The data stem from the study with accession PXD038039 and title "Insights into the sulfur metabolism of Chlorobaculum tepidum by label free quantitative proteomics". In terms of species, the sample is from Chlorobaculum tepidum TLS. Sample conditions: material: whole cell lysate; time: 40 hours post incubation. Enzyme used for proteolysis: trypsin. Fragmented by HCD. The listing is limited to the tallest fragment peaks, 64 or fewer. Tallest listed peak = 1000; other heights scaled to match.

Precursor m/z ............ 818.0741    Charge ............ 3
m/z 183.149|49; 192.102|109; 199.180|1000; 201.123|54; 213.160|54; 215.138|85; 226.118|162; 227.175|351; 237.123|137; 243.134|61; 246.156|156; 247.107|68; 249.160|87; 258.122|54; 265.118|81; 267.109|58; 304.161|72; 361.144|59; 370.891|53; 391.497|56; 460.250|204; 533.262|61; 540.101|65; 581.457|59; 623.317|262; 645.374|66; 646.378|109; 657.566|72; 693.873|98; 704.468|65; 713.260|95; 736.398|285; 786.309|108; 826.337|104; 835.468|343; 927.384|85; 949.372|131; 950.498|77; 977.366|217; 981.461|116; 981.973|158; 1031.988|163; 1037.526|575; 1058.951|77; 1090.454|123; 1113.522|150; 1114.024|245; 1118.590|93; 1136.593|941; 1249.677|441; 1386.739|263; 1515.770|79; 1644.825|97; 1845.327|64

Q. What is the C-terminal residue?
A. That is arginine (R).

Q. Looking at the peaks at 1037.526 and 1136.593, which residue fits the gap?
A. The spacing of 99.067 matches valine (V), whose residue mass is 99.068.

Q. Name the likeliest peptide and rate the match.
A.
- LIYTGMEEEHIVSDVIYGVER (very strong, 99%)

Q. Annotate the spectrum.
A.
a2 199.180
int IV 213.160
b2 227.175
int YT-CO 237.123
int YT-H2O 247.107
int YT 265.118
int EH 267.109
y2 304.161
y4 460.250
y5 623.317
y12^2+ 693.873
y6 736.398
y7 835.468
y8 950.498
y17^2+ 981.461
y18^2+ 1031.988
y9 1037.526
y19^2+ 1113.522
y19^2+ isotope 1114.024
y10-H2O 1118.590
y10 1136.593
y11 1249.677
y12 1386.739
y13 1515.770
y14 1644.825